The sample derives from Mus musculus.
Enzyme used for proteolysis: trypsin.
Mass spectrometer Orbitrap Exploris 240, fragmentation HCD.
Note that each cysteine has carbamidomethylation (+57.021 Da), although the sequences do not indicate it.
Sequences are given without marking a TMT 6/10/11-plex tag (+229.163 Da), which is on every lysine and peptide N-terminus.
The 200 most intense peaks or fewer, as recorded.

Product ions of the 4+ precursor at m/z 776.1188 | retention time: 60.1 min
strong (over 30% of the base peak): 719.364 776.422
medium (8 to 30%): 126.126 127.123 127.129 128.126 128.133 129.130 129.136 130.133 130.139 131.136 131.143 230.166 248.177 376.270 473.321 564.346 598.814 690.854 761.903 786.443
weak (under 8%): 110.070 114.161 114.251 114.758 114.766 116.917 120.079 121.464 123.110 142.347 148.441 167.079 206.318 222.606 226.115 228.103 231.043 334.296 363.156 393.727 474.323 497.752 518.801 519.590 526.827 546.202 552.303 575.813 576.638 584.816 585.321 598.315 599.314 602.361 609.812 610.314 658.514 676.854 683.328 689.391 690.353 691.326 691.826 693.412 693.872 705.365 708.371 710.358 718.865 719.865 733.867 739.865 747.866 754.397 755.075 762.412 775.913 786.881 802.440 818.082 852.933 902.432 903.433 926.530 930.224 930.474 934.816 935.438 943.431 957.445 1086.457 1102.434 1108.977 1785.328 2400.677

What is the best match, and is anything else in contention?
DSAQKDDM[Dioxidation]IFEDCGNVPSEPK [0.90]

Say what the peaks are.
120.079 is immonium F; 126.126 is reporter; 127.123 is reporter; 127.129 is reporter; 128.126 is reporter; 128.133 is reporter; 129.130 is reporter; 129.136 is reporter; 130.133 is reporter; 130.139 is reporter; 131.136 is reporter; 131.143 is reporter; 230.166 is tag ion; 376.270 is y(1)+; 393.727 is y(5)++; 473.321 is y(2)+; 474.323 is y(2)+ isotope; 552.303 is b(6)++; 602.361 is y(3)+; 609.812 is b(7)++; 610.314 is b(7)++ isotope; 689.391 is y(4)+; 691.326 is b(8)++; 691.826 is b(8)++ isotope; 747.866 is b(9)++; 786.443 is y(5)+; 943.431 is b(12)++; 1108.977 is b(15)++

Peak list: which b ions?
b6, b7, b8, b9, b12 and b15.

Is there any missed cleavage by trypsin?
The count is 1, after K5.

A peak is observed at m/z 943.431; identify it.
Peak at m/z 943.431, assigned b(12)++: the first 12 residues (DSAQKDDMIFED), charge 2+.